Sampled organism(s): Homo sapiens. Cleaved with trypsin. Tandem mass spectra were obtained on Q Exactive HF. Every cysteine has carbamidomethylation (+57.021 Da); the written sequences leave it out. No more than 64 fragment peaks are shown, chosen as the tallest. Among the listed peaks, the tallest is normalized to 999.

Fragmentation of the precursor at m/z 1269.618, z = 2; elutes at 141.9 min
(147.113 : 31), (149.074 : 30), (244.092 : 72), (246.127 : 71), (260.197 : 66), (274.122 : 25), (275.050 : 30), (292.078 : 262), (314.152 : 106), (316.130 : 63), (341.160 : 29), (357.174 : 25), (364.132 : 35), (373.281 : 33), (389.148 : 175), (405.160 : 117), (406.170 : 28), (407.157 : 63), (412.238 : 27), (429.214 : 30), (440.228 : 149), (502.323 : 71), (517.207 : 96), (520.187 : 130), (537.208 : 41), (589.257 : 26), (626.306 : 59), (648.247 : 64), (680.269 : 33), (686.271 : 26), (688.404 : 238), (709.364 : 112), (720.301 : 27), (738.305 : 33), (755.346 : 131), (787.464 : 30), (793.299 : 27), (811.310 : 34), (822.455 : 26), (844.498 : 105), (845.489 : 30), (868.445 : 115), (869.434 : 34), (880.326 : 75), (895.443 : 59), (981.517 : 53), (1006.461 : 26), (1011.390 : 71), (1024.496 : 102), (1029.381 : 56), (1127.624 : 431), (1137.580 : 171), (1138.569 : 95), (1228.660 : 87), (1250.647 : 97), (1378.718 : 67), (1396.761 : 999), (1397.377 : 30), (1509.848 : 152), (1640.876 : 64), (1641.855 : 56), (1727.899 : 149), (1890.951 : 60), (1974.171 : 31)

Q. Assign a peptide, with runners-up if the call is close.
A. {"MCLDQYSMLPATPWGVWEIIK": "99%"}

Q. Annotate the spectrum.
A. 147.113 is y1 | 260.197 is y2 | 373.281 is y3 | 502.323 is y4 | 688.404 is y5 | 787.464 is y6 | 844.498 is y7 | 1127.624 is y9 | 1228.660 is y10 | 1396.761 is y12 | 1509.848 is y13 | 1640.876 is y14 | 1727.899 is y15 | 1890.951 is y16 | 292.078 is b2 | 405.160 is b3 | 520.187 is b4 | 648.247 is b5 | 811.310 is b6 | 1029.381 is b8 | 793.299 is b6-H2O | 880.326 is b7-H2O | 244.092 is int(DQ) | 246.127 is int(CL-CO) | 274.122 is int(CL) | 316.130 is int(WE) | 341.160 is int(PWG) | 357.174 is int(LDQ) | 389.148 is int(CLD) | 407.157 is int(DQY) | 429.214 is int(WEI) | 440.228 is int(PWGV) | 517.207 is int(CLDQ) | 626.306 is int(PWGVW) | 755.346 is int(PWGVWE)

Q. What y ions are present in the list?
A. y1, y2, y3, y4, y5, y6, y7, y9, y10, y12, y13, y14, y15 and y16.